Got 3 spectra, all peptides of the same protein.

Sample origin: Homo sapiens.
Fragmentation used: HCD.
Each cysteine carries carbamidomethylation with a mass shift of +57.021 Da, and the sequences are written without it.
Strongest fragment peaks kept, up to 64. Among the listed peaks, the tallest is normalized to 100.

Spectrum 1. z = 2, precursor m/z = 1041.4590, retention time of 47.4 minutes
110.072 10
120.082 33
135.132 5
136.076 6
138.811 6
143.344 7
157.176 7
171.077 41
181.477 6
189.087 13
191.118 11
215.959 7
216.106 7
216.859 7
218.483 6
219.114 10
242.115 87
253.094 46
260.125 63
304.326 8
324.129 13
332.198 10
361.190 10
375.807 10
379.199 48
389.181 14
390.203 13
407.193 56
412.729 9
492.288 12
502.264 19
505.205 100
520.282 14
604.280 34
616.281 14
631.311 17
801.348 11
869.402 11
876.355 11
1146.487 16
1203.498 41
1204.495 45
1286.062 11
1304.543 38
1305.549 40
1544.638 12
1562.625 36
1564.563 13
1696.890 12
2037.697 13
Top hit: TSAFLEETGYDTYVHDAY (near certain)
Fragment annotation:
505.205,y4
242.115,b3-H2O
260.125,b3
407.193,b4
379.199,a4
253.094,HD internal
1204.495,y10 iso1
1203.498,y10
171.077,b2-H2O
1305.549,y11 iso1
1304.543,y11
1562.625,y13
604.280,y5
120.082,imm. F
502.264,b5-H2O
631.311,b6-H2O
1146.487,y9
520.282,b5
389.181,b4-H2O
390.203,FLE internal
189.087,b2
324.129,HDA internal
1544.638,y13-H2O
191.118,AF-CO internal
110.072,imm. H
332.198,AFL internal
219.114,AF internal
136.076,imm. Y

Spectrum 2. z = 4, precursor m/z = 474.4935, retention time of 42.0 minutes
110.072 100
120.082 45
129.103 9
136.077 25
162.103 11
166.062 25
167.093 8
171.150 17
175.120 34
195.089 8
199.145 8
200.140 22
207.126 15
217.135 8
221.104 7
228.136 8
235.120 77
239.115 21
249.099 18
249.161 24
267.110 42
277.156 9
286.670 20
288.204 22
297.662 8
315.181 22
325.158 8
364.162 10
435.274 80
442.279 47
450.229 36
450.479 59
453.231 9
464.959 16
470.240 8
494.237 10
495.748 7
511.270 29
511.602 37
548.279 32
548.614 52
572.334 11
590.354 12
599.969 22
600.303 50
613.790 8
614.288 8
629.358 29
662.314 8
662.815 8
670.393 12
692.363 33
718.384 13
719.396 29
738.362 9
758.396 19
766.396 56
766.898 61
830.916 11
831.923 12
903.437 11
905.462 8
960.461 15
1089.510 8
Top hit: PHEPERPFFEGHFLR (near certain)
Fragment annotation:
110.072,imm. H
435.274,y3
235.120,b2
766.898,y12 2+ iso1
450.479,y14 4+ iso1
766.396,y12 2+
120.082,imm. F
267.110,HE internal
511.602,y12 3+ iso1
450.229,y14 4+
175.120,y1
629.358,y5
511.270,y12 3+
599.969,y14 3+
288.204,y2
315.181,y5 2+
239.115,HE-CO internal
286.670,y4 2+
758.396,y6
249.099,HE-H2O internal
207.126,a2
572.334,y4
830.916,y13 2+
364.162,b3
453.231,y7 2+
905.462,y7
662.815,b11 2+ iso1
195.089,GH internal
662.314,b11 2+
167.093,GH-CO internal
470.240,precursor-NH3 4+
495.748,b8 2+

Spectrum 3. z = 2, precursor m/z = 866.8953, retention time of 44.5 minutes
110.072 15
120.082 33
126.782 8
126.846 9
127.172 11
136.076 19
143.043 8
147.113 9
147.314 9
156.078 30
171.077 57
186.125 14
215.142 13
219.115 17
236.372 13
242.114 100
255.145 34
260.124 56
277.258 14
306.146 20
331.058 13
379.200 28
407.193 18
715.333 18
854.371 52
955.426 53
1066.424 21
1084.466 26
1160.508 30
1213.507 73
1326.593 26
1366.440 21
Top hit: TSAFLEETGYDTYVH (near certain)
Fragment annotation:
242.114,b3-H2O
1213.507,y10
171.077,b2-H2O
260.124,b3
955.426,y8
854.371,y7
255.145,y2
120.082,imm. F
156.078,y1
379.200,a4
1084.466,y9
1326.593,y11
306.146,SAF internal
136.076,imm. Y
407.193,b4
219.115,AF internal
110.072,imm. H

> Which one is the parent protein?
FHF complex subunit HOOK-interacting protein 2B (FHIP2B, Q86V87).

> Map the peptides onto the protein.
TSAFLEETGYDTYVH (550-564), TSAFLEETGYDTYVHDAY (550-567), PHEPERPFFEGHFLR (591-605).

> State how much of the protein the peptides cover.
They cover 33 of 743 residues (4%).